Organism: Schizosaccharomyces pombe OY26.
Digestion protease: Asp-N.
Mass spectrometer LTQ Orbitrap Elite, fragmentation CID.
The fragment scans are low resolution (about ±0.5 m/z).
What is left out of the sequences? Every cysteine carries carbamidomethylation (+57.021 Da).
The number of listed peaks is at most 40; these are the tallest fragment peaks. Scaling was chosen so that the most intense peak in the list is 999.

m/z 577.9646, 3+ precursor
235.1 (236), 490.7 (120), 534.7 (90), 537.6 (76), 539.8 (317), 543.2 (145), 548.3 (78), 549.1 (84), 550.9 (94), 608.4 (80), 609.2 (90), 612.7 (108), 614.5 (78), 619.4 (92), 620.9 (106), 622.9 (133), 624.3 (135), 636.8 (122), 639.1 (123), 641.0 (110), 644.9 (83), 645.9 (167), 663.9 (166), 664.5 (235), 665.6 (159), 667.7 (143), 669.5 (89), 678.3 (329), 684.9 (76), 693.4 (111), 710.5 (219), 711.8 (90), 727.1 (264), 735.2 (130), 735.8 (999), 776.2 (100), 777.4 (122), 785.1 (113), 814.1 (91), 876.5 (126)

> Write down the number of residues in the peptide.
Its length is 14 residues.

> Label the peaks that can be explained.
a2 235.1, y12³⁺ 490.7, b9²⁺ 534.7, y13³⁺ 539.8, y10²⁺ 620.9, y5 664.5, y11²⁺ 678.3, b12²⁺ 711.8, y12²⁺ 735.8, b13²⁺ 776.2, y6 777.4, y7 876.5

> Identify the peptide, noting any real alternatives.
DFDNQHVVLPRTKY (99%)

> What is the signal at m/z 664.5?
m/z 664.5 is identified as y5, representing the last 5 residues (PRTKY), charge 1+.

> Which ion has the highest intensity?
m/z 735.8 = y12²⁺; the last 12 residues (DNQHVVLPRTKY), charge 2+.